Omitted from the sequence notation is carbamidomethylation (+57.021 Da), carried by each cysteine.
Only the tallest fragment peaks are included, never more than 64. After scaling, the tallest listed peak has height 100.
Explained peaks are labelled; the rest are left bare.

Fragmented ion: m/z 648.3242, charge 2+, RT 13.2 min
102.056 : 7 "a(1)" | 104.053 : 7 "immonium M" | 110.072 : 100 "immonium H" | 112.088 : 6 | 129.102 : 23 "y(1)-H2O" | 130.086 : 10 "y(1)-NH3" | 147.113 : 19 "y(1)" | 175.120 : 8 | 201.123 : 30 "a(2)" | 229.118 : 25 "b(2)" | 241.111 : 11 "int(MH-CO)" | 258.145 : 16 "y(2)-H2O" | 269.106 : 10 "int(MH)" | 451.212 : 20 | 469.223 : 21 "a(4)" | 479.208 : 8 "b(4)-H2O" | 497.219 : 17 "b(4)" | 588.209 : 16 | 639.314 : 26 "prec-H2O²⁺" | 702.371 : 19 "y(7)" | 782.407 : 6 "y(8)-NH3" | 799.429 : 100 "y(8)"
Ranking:
#1 EVMHPGLAANEK (0.90)
Modifications: none
Elemental formula: C55H90N16O18S
Theoretical neutral mass: 1294.6340 Da
Precursor mass error: -0.1 ppm
Intensity explained: 90%
Bond coverage: 4 of 11
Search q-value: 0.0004
Source protein: Peptidase, M19 family (MXAN_3638, Q1D698)
Order not shown by the fragments: E1-V2, M3-H4, G6-E11

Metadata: Species: Myxococcus xanthus DK 1622. Experimental condition: strain: DK1622 derivative. The proteins had been digested by trypsin. Spectra were acquired on Q Exactive.